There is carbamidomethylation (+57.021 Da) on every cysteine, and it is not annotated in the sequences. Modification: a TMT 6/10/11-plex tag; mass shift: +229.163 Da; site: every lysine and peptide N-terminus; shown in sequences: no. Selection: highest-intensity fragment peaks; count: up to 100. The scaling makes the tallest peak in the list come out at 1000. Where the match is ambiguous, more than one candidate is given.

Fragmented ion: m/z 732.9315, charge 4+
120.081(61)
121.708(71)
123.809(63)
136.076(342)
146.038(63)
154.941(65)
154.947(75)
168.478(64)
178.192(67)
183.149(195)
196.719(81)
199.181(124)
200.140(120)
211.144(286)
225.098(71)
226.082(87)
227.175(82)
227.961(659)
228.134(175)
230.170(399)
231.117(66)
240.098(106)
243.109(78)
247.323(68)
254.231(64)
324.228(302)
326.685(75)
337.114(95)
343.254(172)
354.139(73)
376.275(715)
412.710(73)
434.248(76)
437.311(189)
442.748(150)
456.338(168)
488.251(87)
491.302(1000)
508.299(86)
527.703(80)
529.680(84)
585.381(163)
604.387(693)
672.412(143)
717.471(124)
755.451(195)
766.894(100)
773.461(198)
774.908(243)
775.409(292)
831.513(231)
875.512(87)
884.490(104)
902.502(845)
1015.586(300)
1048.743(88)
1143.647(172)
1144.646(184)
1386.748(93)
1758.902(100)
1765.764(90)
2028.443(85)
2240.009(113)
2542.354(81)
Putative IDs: {"LLESTELQQNYPILLLNLIDK": "firm, 99%"}
Modified residues: only the fixed ones; Formula: C129[13C]8H228N28[15N]2O39; Calculated mass: 2927.6989 Da; Error: -0.7 ppm; Matched intensity: 67%; Bond coverage: 13 of 20; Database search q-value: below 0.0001; Organism: Drosophila melanogaster
Peak identities: 136.076 is Imm-Y, 183.149 is internal-PI-CO, 199.181 is internal-IL-CO, 200.140 is internal-LN-CO, 211.144 is internal-PI, 227.175 is internal-IL, 228.134 is internal-LN, 230.170 is tag ion, 243.109 is internal-QN, 324.228 is internal-PIL, 343.254 is b1, 376.275 is y1, 437.311 is internal-PILL, 456.338 is b2, 488.251 is internal-NYPI, 491.302 is y2, 585.381 is b3, 604.387 is y3, 672.412 is b4, 717.471 is y4, 755.451 is b5-H2O, 773.461 is b5, 831.513 is y5, 884.490 is b6-H2O, 902.502 is b6, 1015.586 is b7, 1143.647 is b8, 1144.646 is b8 M+1

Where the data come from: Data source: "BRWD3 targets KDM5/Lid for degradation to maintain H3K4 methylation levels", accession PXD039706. organism=Drosophila melanogaster. Sample details: material: embryos; time: 18-24 h after egg laying; extract: anti-HA immunoprecipitation; mixed conditions: BRWD3-HA IP and Oregon-R control IP, 3 replicates each. Protein cleavage by trypsin. The instrument in this experiment was Orbitrap Fusion; ions were fragmented by HCD.